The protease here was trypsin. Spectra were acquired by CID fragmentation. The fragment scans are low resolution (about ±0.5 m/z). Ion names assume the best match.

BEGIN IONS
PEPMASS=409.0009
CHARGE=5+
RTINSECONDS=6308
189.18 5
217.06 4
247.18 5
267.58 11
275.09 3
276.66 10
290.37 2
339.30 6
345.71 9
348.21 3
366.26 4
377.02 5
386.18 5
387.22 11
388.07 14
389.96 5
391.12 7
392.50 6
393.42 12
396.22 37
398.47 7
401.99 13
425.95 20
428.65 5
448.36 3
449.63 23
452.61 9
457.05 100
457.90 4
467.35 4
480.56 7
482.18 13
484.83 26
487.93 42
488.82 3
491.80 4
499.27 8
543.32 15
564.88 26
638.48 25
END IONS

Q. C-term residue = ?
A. Arginine, i.e. R.

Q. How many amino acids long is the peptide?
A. Number of residues: 16.

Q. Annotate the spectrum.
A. 189.18 a2; 217.06 b2; 449.63 y10^3+; 457.05 b8^2+; 487.93 y11^3+; 499.27 y7^2+; 564.88 y8^2+; 638.48 y9^2+

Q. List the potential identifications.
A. DTNK[Label:13C(6)15N(2)]IDAFMEHVFYHR[Label:13C(6)15N(4)]
Assignment confidence: 99%

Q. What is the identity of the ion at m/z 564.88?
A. m/z 564.88 = y8^2+; the last 8 residues (MEHVFYHR), charge 2+.

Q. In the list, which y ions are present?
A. y7, y8, y9, y10 and y11.

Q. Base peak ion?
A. Identity of m/z 457.05: b8^2+ - the first 8 residues (DTNKIDAF), charge 2+.